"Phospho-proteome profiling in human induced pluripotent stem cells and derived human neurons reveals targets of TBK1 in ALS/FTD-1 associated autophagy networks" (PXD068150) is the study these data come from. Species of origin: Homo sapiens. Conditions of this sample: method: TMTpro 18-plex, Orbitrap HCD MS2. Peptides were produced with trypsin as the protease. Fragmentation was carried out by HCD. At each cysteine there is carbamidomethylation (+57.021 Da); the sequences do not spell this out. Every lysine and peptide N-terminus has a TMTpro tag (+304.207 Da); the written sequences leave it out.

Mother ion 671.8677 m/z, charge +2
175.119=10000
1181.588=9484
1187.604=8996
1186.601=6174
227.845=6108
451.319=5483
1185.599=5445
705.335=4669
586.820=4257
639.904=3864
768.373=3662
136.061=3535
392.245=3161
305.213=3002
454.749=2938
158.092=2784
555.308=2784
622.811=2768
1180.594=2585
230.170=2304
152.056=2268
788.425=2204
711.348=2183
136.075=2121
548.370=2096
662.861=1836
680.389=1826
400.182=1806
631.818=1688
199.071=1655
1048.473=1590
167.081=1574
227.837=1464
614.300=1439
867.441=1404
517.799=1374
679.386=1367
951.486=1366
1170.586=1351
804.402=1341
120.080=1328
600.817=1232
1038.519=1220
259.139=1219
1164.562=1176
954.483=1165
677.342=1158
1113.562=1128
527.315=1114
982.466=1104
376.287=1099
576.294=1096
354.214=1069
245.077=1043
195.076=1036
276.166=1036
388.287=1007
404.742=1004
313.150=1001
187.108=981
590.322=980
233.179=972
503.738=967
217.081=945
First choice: SYPTNSLTR - 0.99
Monoisotopic mass: 1341.7213 Da
Precursor mass error: -0.4 ppm
Protein match: Semaphorin-6A (SEMA6A, Q9H2E6)
Residues: 919-927
Species: Homo sapiens
Observed mass: 1341.721 Da
Stretches of unproven order: P3-T4, N5-S6
Fragment assignments: 136.075 Imm-Y; 158.092 y1-17; 175.119 y1; 259.139 y2-17; 276.166 y2; 305.213 tag ion; 313.150 PTN internal; 392.245 b1; 400.182 PTNS internal; 527.315 a2; 555.308 b2; 590.322 y5; 662.861 precursor-18^2; 788.425 y7; 951.486 y8; 954.483 b6